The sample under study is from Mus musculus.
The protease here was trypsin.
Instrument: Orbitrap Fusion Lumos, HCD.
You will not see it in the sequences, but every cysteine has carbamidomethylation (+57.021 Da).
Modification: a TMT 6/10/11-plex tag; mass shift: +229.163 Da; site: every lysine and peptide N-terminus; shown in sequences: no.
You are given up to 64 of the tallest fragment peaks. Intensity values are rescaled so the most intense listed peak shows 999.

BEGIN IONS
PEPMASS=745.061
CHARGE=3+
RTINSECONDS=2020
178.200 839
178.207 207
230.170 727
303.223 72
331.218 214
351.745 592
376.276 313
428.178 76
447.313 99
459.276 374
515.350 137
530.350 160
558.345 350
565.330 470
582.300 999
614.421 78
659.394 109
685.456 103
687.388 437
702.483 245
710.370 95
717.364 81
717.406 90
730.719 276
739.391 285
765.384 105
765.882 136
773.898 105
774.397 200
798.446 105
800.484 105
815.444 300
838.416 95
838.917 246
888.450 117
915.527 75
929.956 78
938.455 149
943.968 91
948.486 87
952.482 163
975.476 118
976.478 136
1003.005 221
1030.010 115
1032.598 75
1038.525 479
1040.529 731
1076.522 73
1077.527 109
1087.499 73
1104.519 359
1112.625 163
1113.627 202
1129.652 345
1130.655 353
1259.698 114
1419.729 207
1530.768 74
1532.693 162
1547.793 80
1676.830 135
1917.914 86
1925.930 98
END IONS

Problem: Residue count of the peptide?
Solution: 15 amino acid residues.

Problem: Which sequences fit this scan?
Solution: TQVEQCEPTNDAVRK
Confidence: 99%

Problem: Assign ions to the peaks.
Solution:
ion	m/z
intact tag	230.170
a1	303.223
b1	331.218
y4++	351.745
y1	376.276
internal PTND	428.178
b2	459.276
y2-NH3	515.350
a3	530.350
b3	558.345
y8++	565.330
y3-NH3	614.421
a4	659.394
y4-NH3	685.456
b4	687.388
y4	702.483
parent-NH3+++	739.391
y11-NH3++	765.384
y11-NH3++ iso1	765.882
y11++	773.898
y5-NH3	800.484
b5	815.444
y12++	838.416
b6	975.476
b6 iso1	976.478
y7	1032.598
a7	1076.522
b7-NH3	1087.499
b7	1104.519
y8-NH3	1112.625
y8-NH3 iso1	1113.627
y8	1129.652
y8 iso1	1130.655

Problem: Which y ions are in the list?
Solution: y1, y4, y7, y8, y11 and y12.